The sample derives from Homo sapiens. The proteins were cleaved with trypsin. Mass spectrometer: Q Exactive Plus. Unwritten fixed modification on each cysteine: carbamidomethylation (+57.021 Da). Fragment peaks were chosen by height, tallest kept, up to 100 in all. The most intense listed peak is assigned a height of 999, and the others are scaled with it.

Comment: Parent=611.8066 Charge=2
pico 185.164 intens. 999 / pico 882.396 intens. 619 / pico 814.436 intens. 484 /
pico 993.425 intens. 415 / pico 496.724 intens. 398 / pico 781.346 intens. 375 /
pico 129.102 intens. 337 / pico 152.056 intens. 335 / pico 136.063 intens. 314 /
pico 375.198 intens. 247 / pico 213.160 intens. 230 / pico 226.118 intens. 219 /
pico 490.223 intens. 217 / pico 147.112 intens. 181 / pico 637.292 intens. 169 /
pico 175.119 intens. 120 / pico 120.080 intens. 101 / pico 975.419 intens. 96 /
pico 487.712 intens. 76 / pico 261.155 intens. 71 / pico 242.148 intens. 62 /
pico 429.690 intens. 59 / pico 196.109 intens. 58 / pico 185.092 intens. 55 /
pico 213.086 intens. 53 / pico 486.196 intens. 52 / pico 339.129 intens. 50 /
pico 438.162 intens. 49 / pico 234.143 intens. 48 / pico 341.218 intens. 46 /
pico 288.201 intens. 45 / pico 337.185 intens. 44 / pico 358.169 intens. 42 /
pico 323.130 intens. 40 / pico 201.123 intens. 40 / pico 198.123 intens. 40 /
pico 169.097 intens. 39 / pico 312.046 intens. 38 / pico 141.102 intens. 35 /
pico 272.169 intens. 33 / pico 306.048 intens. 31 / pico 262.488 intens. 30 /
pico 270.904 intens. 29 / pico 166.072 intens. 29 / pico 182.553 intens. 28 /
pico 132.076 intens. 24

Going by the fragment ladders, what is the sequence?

The precursor ion at m/z 611.8066 carries charge 2+, so its neutral mass is 1221.599 Da.

y ladder as read from the C-terminus, with water plus a proton (19.018) as the base:
y1 147.112: +128.094 = K
y2 261.155: +114.043 = N
y3 375.198: +114.043 = N
y4 490.223: +115.025 = D
y5 637.292: +147.069 = F
y7 781.346: +144.054 = a mass that would fit G + S
y8 882.396: +101.050 = T
Gap between the last y ion and the whole peptide (MH+): 340.21 = residues left unassigned

b fragments, read from the N-terminus, starting with one proton (1.007):
b2 213.160: +212.153 = a mass that would fit L/I + V
b3 341.218: +128.058 = Q

These singly charged ions give only part of the sequence: {212.153}QT{144.054}FDNNK.

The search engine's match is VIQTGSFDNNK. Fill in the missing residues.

212.153: VI, 212.152 by calculation
144.054: GS, 144.053 by calculation
Calculated mass 1221.599 Da; observed 1221.599 Da.

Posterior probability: 0.99
Assigned peaks:
* 147.112 = y_1
* 261.155 = y_2
* 375.198 = y_3
* 490.223 = y_4
* 637.292 = y_5
* 781.346 = y_7
* 882.396 = y_8
* 213.160 = b_2
* 341.218 = b_3
* 129.102 = y_1-H2O
* 358.169 = y_3-NH3
* 993.425 = y_9-NH3
* 496.724 = y_9-H2O^2
* 185.164 = a_2
* 242.148 = int IQ
* 120.080 = immonium F